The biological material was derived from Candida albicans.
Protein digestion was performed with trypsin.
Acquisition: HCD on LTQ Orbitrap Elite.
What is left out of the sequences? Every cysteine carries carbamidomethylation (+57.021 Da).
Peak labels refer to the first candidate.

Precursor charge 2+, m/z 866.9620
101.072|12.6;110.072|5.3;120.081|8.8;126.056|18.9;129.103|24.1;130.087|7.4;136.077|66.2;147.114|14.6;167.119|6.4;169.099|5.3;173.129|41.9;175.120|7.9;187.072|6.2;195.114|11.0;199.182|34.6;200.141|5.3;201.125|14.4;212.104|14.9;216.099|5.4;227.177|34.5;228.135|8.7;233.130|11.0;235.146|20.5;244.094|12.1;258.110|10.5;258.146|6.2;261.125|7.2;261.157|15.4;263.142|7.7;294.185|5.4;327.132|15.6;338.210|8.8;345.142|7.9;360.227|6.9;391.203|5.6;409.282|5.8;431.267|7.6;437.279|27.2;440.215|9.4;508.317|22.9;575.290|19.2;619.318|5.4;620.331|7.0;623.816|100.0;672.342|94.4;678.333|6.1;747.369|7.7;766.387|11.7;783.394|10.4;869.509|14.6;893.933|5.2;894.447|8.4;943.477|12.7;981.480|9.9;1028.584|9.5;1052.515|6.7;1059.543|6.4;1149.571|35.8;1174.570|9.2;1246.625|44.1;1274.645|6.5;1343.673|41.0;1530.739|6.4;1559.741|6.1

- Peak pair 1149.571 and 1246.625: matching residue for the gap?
  The peaks are 97.054 apart, matching proline (P) with residue mass 97.053.

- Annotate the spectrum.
  y1 175.120
y5 619.318
y6 766.387
y7 894.447
y8 981.480
y9 1052.515
y10 1149.571
y10^2+ 575.290
y11 1246.625
y11^2+ 623.816
y12 1343.673
y12^2+ 672.342
b2 227.177
a2 199.182
int(PP-28) 167.119
int(PA) 169.099
int(PP) 195.114
int(SQ) 216.099
int(YP-28) 233.130
int(YP) 261.125
imm Q 101.072
imm F 120.081
imm Y 136.077

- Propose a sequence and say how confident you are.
  LIYPPPASQFTTQNR - very high